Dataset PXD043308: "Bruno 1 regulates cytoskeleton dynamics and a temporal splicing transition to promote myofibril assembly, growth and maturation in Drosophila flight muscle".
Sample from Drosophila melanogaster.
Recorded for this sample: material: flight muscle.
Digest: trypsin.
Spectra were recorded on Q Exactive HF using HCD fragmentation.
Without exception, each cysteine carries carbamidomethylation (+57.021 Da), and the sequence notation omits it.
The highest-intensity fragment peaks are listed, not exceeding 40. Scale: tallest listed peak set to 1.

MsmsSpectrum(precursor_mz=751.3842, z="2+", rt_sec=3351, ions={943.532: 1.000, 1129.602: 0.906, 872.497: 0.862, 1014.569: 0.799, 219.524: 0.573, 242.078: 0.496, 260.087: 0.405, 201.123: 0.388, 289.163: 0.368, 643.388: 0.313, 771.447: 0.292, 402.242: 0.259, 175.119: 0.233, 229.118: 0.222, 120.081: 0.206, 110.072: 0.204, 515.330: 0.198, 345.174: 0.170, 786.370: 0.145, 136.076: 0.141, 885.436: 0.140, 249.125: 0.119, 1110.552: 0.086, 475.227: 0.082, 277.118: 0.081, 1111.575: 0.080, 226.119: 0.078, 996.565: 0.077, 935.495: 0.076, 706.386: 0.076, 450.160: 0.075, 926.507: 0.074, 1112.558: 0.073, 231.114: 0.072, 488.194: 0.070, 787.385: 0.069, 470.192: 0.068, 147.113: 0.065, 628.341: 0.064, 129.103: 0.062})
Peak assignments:
m/z 175.12: y1
m/z 201.12: int. DL-CO
m/z 229.12: int. DL
m/z 242.08: b3-H2O
m/z 260.09: b3
m/z 289.16: y2
m/z 402.24: y3
m/z 470.19: b5-H2O
m/z 488.19: b5
m/z 515.33: y4
m/z 643.39: y5
m/z 771.45: y6
m/z 872.50: y7
m/z 926.51: y8-NH3
m/z 943.53: y8
m/z 996.57: y9-H2O
m/z 1014.57: y9
m/z 1111.58: y10-H2O
m/z 1112.56: y10-NH3
m/z 1129.60: y10
Best candidate: GSDLDAATQQLLNR (0.99)
Modified residues: none; Matched intensity: 74%; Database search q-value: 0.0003; From protein: ATP synthase subunit alpha, mitochondrial (blw, P35381); Residues: 449-462; Taxon: Drosophila melanogaster; Cleavage: one end was not made by the enzyme